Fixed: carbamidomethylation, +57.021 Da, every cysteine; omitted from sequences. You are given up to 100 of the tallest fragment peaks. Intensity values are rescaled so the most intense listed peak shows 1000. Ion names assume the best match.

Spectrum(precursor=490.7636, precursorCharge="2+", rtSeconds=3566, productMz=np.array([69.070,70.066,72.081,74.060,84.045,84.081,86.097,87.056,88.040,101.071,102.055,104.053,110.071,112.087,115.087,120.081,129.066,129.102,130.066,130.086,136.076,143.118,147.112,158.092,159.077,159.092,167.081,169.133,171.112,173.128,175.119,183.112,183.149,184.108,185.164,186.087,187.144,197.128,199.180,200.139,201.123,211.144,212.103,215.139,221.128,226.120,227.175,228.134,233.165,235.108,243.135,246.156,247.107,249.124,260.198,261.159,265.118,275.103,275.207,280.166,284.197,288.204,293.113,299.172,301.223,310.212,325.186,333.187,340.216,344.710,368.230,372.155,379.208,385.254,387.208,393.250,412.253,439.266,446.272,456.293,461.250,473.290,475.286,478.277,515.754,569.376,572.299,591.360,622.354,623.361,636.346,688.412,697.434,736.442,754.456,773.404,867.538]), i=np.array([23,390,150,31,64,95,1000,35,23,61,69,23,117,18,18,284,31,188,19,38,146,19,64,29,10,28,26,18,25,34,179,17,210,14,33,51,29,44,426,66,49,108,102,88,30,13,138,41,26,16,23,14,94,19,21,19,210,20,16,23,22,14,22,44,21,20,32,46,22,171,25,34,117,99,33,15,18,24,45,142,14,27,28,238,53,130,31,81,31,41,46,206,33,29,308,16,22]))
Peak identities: 70.066 = immonium P; 72.081 = immonium V; 84.045 = immonium E-H2O; 86.097 = immonium L/I; 102.055 = a1; 112.087 = immonium R-NH3; 120.081 = immonium F; 136.076 = immonium Y; 158.092 = y1-NH3; 175.119 = y1; 183.149 = PI-CO internal; 211.144 = PI internal; 265.118 = a2; 275.103 = b2-H2O; 293.113 = b2; 310.212 = PIV internal; 344.710 = y6++; 372.155 = b3-H2O; 379.208 = y3; 461.250 = y4-NH3; 478.277 = y4; 591.360 = y5; 688.412 = y6
First choice: EYPIVGFR (confidence 99%)
Mods: none; Theoretical neutral mass: 979.5127 Da; Precursor error: -0.1 ppm; Bonds covered: 5 of 7; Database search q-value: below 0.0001
Apparently also in the isolation window: LLGQLAPLR (2+, m/z 490.82): 227.175 = b2; 284.197 = b3; 288.204 = y2; 385.254 = y3; 412.253 = b4; 456.293 = y4; 569.376 = y5; 697.434 = y6; 754.456 = y7; 867.538 = y8

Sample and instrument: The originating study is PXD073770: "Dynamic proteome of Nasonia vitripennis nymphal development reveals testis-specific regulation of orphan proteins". This one is from Nasonia vitripennis. Peptides were generated by digestion with trypsin. The experiment used Q Exactive HF as its mass spectrometer.